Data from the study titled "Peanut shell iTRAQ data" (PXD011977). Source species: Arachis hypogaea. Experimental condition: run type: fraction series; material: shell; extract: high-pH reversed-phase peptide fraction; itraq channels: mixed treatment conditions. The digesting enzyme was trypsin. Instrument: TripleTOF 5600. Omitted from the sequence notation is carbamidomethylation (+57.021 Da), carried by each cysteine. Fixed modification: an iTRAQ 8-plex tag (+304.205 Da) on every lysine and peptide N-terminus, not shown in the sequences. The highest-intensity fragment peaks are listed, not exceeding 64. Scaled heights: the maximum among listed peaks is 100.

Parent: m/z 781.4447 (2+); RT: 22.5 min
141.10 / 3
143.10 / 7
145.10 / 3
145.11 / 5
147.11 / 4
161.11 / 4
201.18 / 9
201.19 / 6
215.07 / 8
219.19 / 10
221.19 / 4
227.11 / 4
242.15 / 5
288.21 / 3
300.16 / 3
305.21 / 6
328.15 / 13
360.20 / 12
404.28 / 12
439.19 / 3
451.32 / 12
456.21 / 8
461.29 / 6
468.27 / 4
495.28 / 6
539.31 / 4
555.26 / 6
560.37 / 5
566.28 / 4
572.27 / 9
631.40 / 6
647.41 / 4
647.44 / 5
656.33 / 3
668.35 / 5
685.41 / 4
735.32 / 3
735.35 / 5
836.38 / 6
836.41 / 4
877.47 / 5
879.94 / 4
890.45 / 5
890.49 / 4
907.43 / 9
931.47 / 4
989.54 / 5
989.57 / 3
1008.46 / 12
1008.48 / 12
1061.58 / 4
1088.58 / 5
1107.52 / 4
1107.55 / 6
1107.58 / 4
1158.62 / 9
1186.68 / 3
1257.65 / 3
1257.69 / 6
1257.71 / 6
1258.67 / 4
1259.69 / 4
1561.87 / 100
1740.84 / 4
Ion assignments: 451.32 y1 +K, 685.41 y3 +FS, 931.47 y5 +MD, 1158.62 y8 +GVA, 404.28 b1 +V, 560.37 b3 +GV, 631.40 b4 +A, 877.47 b6 +MD
Peptide call: VGVAMDFSK 0.90
PTMs: only the fixed ones
Elemental formula: C56[13C]14H116N16[15N]2O19S
Calculated mass: 1560.8795 Da
Precursor error: -3.0 ppm
Matched intensity: 12%
Cleavages seen: 5 of 8
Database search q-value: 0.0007
Protein match: UspA domain-containing protein (Ahy_A04g019444, A0A445DFY6)
Residues: 7-15
Measured neutral mass: 1560.875 Da